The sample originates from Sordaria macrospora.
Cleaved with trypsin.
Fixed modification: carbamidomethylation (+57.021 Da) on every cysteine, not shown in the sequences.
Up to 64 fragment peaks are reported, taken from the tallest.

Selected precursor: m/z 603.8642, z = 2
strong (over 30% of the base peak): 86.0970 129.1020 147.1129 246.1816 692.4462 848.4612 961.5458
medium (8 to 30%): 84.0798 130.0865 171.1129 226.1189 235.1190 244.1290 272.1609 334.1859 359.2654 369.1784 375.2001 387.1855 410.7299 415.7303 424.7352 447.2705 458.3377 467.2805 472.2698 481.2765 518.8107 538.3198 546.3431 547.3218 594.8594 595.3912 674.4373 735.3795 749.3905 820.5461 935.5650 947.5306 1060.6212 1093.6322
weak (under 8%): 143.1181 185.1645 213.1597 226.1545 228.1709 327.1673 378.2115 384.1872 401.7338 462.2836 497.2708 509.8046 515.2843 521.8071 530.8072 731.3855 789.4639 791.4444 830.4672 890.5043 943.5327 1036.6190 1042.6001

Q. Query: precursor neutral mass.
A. 1205.714 Da; that is (m/z − 1.00728) times 2.

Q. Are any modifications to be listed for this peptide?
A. No, nothing to report.

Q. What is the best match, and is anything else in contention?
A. LGTDKPHVLVK (confidence 99%)

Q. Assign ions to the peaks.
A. y1 +K (147.1129), y2 +V (246.1816), y3 +L (359.2654), y4 +V (458.3377), y5 +H (595.3912), y6 +P (692.4462), y7 +K (820.5461), y8 +D (935.5650), y9 +T (1036.6190), y9(2+) (518.8107), y10 +G (1093.6322), y10(2+) (547.3218), b2 +LG (171.1129), b3 +T (272.1609), b4 +D (387.1855), b5 +K (515.2843), b7 +PH (749.3905), b7(2+) (375.2001), b8 +V (848.4612), b8(2+) (424.7352), b9 +L (961.5458), b9(2+) (481.2765), b10 +V (1060.6212), b10(2+) (530.8072), y1-18 (129.1020), y1-17 (130.0865), y2-18 (228.1709), y9-18(2+) (509.8046), y10-18(2+) (538.3198), b4-18 (369.1784), b5-18 (497.2708), b7-18 (731.3855), b8-18(2+) (415.7303), b9-18 (943.5327), b9-18(2+) (472.2698), b10-18 (1042.6001), b10-18(2+) (521.8071), a2 (143.1181), precursor-18(2+) (594.8594), int VL-28 (185.1645), int VL (213.1597), int KP (226.1545), int PH (235.1190), int DK (244.1290), int PHV (334.1859), int PHVL (447.2705), int KPHV (462.2836), int PHVLV (546.3431), immonium K-17 (84.0798), immonium L/I (86.0970)

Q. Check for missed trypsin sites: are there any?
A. None were missed.

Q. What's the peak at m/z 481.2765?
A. The signal at m/z 481.2765 is annotated b9(2+): the first 9 residues (LGTDKPHVL), charge 2+.